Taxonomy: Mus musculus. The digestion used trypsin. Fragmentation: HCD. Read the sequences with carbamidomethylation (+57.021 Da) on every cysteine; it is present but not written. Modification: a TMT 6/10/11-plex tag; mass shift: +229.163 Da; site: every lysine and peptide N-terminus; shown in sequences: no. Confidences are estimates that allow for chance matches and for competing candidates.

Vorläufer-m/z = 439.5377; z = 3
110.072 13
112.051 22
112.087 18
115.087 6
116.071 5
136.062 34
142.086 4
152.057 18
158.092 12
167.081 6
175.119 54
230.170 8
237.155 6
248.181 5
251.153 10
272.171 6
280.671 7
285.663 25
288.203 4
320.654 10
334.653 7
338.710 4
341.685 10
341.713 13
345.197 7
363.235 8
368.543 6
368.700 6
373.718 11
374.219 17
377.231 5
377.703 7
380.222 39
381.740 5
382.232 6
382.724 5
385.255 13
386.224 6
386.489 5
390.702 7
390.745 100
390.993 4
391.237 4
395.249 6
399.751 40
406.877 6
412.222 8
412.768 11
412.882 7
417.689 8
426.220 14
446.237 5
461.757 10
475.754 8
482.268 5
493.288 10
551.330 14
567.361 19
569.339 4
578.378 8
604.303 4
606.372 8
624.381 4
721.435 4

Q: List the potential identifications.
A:
1. DRS[Phospho]PS[Phospho]PLR	confident, 99%

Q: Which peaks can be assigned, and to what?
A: 175.119 y1+ | 285.663 b3-H3PO4++ | 112.087 imm. R-NH3 | 551.330 y5-H3PO4+ | 385.255 y3+ | 158.092 y1-NH3+ | 251.153 b2++ | 417.689 b5-H3PO4++ | 230.170 cleaved tag | 345.197 b1+ | 334.653 b3++ | 406.877 p-H3PO4+++ | 288.203 y2+

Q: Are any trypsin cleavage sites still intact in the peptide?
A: Yes: after R2 (1 in all).